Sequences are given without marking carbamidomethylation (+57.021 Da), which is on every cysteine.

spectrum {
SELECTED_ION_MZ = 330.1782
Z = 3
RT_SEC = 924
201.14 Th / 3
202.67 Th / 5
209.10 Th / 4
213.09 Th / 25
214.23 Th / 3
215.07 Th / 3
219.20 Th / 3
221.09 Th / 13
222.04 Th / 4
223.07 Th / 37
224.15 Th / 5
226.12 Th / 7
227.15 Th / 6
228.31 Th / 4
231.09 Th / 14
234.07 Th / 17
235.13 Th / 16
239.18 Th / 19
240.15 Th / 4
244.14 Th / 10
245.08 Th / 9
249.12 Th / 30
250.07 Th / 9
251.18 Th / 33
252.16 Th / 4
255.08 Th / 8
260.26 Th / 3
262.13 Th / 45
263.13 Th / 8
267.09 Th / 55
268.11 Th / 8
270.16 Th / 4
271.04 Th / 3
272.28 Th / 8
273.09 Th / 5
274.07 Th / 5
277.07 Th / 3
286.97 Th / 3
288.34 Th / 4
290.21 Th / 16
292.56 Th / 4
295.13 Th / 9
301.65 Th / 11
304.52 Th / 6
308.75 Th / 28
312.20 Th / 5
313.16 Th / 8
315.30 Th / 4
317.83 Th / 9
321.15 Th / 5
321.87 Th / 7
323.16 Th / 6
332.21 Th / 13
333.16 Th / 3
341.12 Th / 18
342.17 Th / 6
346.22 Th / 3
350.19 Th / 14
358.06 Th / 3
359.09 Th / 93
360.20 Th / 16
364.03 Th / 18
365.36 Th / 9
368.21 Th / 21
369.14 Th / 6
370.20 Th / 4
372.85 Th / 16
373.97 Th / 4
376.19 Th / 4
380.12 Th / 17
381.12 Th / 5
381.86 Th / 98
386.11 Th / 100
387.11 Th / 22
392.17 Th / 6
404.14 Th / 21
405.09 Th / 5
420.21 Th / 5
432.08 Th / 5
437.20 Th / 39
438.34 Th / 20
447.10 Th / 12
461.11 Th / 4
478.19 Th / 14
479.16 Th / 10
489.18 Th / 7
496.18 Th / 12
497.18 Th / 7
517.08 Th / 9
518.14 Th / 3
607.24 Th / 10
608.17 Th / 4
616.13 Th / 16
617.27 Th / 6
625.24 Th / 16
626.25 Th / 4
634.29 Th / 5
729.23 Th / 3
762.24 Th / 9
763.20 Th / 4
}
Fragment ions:
y(2): 262.13
y(3): 359.09
y(4): 496.18
y(5): 625.24
y(5)++: 313.16
y(6): 762.24
y(6)++: 381.86
y(3)-H2O: 341.12
b(3) or b(6)++: 364.03
y(3) iso1: 360.20
y(5) iso1: 626.25
y(6) iso1: 763.20
Peptide candidates:
* IIHEHPDK (prob. 0.99)
Chemical formula: C44H69N13O13 | Mass error: -1.0 ppm | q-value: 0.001 | Protein match: Quinolinate synthase (nadA, Q9KWZ1) | Taxon: Bacillus subtilis | Measured neutral mass: 987.513 Da

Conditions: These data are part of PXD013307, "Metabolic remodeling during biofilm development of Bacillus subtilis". Sample origin: Bacillus subtilis subsp. subtilis NCIB 3610 = ATCC 6051 = DSM 10. Proteolytic enzyme: trypsin. Tandem mass spectra were obtained by HCD. Fragment tolerance: 0.5 m/z.